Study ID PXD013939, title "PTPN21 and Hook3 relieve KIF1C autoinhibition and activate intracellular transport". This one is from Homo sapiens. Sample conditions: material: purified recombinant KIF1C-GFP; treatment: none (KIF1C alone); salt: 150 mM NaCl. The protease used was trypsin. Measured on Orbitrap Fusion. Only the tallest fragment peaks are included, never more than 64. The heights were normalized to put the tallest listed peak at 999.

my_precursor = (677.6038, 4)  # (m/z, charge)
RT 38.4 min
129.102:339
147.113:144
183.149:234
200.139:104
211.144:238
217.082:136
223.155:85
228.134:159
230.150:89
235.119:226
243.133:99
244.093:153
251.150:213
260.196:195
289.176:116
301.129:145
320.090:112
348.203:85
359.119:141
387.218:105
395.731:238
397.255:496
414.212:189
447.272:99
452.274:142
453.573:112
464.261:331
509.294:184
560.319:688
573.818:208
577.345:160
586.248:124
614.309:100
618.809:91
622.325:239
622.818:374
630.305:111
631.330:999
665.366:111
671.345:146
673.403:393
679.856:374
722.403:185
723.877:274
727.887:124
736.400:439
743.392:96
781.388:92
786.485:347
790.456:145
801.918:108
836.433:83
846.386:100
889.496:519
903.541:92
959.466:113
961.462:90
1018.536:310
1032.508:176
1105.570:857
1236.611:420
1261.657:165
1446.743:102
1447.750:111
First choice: KTPHLVNLNEDPLMSECLLYHIK, 0.99
Mods: none | Molecular formula: C121H195N31O35S2 | Mass error: -0.5 ppm | Share of listed intensity explained: 91% | Cleavages seen: 19 of 22 | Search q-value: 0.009 | Protein match: Kinesin-like protein KIF1C (KIF1C, O43896) | Position in protein: 497-519 | Measured neutral mass: 2706.386 Da
Peak labels: 129.102 [y1-H2O+], 147.113 [y1+], 183.149 [int(PL-CO)], 200.139 [int(NL-CO)], 211.144 [int(PL)], 217.082 [int(SE)], 223.155 [int(HL-CO)], 228.134 [int(NL)], 230.150 [b2+], 235.119 [int(PH)], 244.093 [int(NE)], 251.150 [int(HL)], 260.196 [y2+], 289.176 [b5++], 301.129 [int(YH)], 320.090 [int(SEC)], 348.203 [int(PHL)], 359.119 [int(NED)], 387.218 [b7-NH3++], 395.731 [b7++], 397.255 [y3+], 414.212 [int(LYH)], 447.272 [int(PHLV)], 452.274 [b8++], 453.573 [b12+++], 464.261 [b4+], 509.294 [b9++], 560.319 [y4+], 573.818 [b10++], 577.345 [b5+], 618.809 [y10++], 622.325 [b11-H2O++], 622.818 [b11-NH3++], 631.330 [b11++], 671.345 [b12-NH3++], 673.403 [y5+], 679.856 [b12++], 723.877 [y12++], 727.887 [b13-NH3++], 736.400 [b13++], 781.388 [y13++], 786.485 [y6+], 790.456 [b7+], 801.918 [b14++], 836.433 [b15-H2O++], 889.496 [y7+], 903.541 [b8+], 961.462 [b17++], 1018.536 [y8+], 1105.570 [y9+], 1236.611 [y10+], 1261.657 [b11+], 1446.743 [y12+], 1447.750 [y12+ isotope]